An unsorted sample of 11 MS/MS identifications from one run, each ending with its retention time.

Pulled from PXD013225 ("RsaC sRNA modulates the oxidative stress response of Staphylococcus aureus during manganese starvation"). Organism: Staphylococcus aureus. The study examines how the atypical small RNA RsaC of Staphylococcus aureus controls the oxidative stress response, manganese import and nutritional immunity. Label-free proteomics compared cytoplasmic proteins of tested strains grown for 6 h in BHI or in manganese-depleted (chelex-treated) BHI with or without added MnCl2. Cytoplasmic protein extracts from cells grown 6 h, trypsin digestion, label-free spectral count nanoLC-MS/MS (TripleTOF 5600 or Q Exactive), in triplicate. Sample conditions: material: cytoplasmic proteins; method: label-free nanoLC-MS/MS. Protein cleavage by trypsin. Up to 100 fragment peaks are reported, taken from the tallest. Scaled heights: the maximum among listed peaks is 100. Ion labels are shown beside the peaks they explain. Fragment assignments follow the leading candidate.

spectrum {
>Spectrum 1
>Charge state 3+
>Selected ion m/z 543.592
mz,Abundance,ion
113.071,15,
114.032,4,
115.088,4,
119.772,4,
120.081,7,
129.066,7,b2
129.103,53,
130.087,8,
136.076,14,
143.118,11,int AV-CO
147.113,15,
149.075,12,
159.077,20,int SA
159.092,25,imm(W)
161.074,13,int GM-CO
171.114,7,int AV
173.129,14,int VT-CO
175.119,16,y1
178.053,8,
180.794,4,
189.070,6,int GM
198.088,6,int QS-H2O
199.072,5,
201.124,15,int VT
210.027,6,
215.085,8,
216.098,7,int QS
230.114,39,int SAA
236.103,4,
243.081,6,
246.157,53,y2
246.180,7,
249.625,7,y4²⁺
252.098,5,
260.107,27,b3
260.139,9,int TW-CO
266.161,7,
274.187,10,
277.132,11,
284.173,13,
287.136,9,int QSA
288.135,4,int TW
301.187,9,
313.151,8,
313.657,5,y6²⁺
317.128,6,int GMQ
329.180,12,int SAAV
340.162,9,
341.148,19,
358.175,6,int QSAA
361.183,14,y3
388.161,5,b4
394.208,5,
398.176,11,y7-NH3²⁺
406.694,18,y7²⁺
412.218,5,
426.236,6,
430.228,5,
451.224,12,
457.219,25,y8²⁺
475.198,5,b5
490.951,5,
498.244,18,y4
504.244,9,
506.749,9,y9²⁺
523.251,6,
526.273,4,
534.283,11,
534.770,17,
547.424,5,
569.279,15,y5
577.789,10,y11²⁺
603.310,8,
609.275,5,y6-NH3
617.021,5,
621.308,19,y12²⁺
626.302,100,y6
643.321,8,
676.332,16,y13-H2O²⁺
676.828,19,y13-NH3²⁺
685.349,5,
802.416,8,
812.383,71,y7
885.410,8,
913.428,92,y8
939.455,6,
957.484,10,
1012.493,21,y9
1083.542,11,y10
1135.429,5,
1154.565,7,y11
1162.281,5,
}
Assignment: AGMQSAAVTWGAHDAR (almost certain, 99%)
Elution time: 82.9 minutes

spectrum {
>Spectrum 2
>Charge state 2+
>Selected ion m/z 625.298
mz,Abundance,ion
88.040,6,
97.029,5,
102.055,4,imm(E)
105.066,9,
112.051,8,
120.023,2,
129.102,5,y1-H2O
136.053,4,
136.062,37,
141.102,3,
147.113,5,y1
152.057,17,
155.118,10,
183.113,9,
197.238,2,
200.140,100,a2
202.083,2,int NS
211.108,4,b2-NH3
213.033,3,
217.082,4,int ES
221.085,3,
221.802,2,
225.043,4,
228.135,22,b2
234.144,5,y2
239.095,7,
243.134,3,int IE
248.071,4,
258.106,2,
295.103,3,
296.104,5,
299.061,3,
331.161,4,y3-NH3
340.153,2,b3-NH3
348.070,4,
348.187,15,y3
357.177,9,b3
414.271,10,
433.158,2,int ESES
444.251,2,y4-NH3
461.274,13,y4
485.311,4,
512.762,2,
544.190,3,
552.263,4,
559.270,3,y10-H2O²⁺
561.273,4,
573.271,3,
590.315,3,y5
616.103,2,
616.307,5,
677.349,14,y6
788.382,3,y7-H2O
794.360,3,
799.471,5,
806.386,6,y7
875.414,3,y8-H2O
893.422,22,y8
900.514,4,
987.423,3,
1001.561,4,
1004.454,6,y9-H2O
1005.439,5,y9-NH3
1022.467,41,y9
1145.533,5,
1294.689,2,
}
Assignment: NIESESEINSK (almost certain, 99%)
Elution time: 48.9 minutes

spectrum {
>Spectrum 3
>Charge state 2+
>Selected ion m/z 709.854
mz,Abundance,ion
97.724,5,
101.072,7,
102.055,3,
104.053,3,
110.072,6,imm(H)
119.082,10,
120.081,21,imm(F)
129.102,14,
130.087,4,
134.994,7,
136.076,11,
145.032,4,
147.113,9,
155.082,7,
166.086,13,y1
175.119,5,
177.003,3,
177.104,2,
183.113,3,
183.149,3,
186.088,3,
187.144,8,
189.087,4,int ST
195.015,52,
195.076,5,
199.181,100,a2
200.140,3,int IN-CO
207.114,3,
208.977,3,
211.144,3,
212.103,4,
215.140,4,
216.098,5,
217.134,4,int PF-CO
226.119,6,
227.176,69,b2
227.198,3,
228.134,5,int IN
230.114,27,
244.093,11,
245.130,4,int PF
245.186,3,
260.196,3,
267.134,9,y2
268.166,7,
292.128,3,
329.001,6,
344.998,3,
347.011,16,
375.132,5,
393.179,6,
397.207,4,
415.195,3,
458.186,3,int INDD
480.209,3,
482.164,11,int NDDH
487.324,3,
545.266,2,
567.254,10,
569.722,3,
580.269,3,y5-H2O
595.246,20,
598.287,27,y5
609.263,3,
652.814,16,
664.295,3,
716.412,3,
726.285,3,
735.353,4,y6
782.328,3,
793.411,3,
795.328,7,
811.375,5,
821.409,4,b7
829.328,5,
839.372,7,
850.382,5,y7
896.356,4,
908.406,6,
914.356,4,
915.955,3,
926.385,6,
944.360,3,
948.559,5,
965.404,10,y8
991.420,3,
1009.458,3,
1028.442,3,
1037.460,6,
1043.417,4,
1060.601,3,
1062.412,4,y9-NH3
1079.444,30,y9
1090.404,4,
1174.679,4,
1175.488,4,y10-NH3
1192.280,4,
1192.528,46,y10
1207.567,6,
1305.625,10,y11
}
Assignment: ILINDDHPFSTF (almost certain, 99%)
Elution time: 129.2 minutes

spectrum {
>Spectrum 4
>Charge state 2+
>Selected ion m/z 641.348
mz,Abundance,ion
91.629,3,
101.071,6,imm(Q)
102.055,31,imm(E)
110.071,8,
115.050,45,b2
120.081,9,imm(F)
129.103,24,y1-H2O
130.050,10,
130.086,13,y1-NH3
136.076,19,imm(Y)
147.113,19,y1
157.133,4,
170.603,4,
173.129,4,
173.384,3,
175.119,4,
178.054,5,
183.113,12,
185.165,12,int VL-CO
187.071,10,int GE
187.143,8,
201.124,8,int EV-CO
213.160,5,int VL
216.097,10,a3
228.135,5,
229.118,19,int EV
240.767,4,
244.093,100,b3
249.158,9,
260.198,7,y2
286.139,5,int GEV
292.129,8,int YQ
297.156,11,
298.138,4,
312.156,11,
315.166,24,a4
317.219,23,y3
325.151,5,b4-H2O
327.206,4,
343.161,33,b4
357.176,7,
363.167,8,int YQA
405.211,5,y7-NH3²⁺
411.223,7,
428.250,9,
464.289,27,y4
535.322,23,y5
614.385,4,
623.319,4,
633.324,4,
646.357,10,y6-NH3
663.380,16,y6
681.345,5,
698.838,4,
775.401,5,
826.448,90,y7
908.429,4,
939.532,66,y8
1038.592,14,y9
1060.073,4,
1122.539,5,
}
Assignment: GGEVLYQAFGLK (almost certain, 99%)
Elution time: 127.9 minutes

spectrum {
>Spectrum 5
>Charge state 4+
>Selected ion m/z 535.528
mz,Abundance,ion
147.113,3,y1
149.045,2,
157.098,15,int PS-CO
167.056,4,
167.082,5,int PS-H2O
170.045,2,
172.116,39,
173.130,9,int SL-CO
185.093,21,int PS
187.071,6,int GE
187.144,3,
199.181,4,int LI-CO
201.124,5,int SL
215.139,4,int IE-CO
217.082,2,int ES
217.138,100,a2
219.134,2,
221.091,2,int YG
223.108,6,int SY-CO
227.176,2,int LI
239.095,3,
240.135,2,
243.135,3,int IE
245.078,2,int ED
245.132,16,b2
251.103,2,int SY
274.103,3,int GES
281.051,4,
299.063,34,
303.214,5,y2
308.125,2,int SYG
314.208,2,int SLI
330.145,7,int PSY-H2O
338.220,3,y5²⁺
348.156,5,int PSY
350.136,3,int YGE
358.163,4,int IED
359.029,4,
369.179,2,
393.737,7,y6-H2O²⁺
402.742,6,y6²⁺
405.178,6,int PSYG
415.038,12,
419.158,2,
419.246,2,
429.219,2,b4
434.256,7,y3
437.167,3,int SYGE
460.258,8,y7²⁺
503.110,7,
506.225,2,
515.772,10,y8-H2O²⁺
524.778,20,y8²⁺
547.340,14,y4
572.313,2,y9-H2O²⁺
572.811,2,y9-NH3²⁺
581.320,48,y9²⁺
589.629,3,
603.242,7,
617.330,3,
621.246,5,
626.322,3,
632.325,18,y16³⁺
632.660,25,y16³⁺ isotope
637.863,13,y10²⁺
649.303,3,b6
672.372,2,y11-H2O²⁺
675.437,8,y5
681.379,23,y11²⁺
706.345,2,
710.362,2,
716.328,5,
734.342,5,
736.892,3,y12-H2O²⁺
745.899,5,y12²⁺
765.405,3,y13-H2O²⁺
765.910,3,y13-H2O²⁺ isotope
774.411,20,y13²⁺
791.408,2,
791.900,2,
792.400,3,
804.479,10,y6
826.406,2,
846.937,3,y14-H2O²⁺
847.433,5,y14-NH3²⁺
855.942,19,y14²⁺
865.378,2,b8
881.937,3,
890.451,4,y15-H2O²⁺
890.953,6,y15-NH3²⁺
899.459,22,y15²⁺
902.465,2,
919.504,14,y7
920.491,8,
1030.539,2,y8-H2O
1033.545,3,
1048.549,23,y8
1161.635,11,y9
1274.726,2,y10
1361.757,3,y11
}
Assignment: MIPSYGESLIEDEKLMRK (almost certain, 99%)
Elution time: 135.1 minutes

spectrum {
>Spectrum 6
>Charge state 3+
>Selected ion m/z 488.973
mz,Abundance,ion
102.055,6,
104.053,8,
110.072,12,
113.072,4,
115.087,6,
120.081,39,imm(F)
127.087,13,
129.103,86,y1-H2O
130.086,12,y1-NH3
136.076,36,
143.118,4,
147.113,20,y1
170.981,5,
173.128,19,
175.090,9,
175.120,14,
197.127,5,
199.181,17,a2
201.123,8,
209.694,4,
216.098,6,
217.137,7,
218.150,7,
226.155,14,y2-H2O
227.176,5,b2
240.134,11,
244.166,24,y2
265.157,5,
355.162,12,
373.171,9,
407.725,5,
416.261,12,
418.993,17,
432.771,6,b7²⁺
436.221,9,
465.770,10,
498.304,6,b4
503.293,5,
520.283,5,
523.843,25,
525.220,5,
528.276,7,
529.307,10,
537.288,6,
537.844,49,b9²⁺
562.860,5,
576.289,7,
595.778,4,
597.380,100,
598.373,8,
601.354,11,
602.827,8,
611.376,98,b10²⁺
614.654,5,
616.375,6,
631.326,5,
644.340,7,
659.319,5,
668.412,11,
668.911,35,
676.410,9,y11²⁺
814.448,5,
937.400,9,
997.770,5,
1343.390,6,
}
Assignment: LIDRPIRPLFPK (almost certain, 99%)
Elution time: 130.2 minutes

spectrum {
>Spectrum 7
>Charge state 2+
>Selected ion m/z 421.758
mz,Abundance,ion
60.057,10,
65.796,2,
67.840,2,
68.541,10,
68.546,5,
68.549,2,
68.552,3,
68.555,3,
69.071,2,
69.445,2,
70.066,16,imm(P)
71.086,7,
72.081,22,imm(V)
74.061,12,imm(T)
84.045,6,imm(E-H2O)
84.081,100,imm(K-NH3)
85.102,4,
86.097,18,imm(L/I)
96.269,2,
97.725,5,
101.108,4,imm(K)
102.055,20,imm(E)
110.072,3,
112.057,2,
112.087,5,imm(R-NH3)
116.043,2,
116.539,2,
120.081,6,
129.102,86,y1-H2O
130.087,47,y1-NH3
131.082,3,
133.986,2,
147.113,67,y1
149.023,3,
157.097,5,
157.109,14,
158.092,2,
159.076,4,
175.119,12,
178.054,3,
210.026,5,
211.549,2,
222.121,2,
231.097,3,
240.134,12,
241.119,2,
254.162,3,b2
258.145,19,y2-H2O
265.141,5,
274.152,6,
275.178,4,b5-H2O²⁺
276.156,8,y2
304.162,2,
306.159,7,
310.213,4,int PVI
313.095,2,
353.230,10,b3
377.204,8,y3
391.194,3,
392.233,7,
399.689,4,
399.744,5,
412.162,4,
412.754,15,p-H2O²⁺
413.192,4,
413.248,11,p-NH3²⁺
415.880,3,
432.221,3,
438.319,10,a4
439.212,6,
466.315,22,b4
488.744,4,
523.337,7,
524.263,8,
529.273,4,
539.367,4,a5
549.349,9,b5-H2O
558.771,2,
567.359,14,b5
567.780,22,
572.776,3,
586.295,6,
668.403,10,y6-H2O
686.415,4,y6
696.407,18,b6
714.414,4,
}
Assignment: RPVITEK (almost certain, 99%)
Elution time: 32.9 minutes

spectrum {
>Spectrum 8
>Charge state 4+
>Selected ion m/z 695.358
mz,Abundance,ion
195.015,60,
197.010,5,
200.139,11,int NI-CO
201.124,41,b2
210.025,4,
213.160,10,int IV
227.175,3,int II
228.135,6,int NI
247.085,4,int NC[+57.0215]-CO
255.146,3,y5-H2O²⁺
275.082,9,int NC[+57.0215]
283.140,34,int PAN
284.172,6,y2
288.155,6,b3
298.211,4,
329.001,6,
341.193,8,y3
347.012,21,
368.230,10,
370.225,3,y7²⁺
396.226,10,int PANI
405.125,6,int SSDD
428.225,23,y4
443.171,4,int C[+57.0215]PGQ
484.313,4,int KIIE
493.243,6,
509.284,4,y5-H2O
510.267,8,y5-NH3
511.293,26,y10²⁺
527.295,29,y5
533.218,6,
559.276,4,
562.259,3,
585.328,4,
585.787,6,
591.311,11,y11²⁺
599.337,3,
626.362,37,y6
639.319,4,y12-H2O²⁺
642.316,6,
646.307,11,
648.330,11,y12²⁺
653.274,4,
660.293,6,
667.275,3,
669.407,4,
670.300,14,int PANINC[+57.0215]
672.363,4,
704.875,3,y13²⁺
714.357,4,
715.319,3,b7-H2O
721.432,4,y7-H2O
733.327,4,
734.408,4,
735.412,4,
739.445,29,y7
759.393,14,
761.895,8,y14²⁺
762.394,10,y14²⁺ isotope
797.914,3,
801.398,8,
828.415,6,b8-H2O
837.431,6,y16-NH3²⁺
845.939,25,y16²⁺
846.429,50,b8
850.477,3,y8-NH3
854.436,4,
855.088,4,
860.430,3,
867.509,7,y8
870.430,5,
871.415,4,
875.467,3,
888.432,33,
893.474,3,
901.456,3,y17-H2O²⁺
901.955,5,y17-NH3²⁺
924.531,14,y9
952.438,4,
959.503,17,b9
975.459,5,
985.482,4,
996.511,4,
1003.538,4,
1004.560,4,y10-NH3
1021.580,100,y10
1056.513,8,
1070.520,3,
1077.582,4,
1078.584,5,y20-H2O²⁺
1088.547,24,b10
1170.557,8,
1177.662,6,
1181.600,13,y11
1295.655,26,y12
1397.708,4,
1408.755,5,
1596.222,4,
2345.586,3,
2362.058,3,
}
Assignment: SLSSDDKIIEPANINC[+57.0215]PGQIVVSGHK (almost certain, 99%)
Elution time: 117.2 minutes

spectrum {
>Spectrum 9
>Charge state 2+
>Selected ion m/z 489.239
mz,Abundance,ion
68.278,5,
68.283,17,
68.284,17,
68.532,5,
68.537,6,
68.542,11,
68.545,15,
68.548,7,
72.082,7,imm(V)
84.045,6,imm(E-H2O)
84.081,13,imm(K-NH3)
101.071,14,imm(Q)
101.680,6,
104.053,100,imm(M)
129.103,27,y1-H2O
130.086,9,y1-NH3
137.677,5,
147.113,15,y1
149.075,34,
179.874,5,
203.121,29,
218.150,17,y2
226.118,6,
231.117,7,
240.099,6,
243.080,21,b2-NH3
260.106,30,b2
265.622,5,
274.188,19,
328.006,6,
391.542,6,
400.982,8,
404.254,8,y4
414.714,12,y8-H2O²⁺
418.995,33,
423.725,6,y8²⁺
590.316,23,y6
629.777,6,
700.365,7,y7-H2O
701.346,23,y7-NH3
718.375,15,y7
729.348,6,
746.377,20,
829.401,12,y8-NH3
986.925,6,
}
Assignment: MQQGESVAK (almost certain, 99%)
Elution time: 22.3 minutes

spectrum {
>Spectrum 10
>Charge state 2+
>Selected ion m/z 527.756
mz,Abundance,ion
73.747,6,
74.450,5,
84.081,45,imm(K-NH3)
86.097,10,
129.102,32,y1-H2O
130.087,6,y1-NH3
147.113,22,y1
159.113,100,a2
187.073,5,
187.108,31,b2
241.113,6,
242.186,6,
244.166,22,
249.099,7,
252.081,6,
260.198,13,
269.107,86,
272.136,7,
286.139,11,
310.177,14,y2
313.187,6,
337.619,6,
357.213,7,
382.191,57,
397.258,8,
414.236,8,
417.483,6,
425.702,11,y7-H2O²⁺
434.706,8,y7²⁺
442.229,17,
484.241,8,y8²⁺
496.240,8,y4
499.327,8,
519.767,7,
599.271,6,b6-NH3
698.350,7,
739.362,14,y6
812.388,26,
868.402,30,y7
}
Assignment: SVEDKGEYK (almost certain, 99%)
Elution time: 26.9 minutes

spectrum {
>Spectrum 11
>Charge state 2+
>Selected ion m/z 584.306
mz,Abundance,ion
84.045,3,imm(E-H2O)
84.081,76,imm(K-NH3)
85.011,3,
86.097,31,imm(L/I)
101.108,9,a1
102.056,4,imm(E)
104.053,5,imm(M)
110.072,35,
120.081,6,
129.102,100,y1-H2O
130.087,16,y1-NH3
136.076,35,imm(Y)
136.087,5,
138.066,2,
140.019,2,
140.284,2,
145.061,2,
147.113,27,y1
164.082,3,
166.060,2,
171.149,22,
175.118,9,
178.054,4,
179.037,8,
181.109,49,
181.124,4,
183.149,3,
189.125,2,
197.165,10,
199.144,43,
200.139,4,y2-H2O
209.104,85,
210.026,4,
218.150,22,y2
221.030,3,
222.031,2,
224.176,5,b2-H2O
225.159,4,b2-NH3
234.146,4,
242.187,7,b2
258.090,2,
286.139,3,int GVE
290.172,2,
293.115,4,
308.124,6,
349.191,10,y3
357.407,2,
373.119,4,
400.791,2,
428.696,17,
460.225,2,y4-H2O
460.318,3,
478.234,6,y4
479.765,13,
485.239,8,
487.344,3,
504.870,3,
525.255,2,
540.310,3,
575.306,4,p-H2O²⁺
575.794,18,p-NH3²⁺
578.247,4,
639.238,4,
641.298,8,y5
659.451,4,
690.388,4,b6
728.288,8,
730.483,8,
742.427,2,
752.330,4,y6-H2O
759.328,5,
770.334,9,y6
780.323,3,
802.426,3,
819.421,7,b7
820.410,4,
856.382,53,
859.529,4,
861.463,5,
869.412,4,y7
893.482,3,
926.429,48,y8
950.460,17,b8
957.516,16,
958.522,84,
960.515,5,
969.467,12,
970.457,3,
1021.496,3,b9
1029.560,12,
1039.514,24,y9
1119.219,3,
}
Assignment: KLGVEYEMAK (almost certain, 99%)
Elution time: 82.8 minutes